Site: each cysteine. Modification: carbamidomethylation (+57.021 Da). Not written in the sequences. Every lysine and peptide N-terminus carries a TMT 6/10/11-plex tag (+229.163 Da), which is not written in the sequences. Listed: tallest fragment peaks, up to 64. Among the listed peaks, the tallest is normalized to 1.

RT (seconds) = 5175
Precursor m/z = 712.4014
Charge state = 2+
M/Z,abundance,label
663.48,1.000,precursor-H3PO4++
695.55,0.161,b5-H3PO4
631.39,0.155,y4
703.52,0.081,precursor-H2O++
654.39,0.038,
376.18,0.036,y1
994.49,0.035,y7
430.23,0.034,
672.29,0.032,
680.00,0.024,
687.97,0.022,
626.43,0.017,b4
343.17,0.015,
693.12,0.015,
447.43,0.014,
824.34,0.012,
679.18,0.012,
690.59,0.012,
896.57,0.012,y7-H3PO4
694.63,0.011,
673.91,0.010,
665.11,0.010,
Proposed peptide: LSPVS(ph)PSAK
ID confidence: secure
Modifications: phosphorylation on S5 | Calculated mass: 1422.7889 Da | Error: -0.5 ppm | Source protein: Ankyrin-2 (Ank2, Q8C8R3) | Measured neutral mass: 1422.788 Da | Order not fixed by the main ion series: L1-S2, P3-V4, P6-A8

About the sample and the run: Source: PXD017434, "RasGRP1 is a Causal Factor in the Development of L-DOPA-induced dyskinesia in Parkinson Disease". Derived from Mus musculus. Experimental condition: material: striatum; treatment: L-DOPA; extract: phosphopeptide enrichment (Fe-NTA). The proteins had been digested by trypsin. The instrument was Orbitrap Fusion, and the fragmentation method was CID. Expect fragment mass errors of up to 0.5 m/z.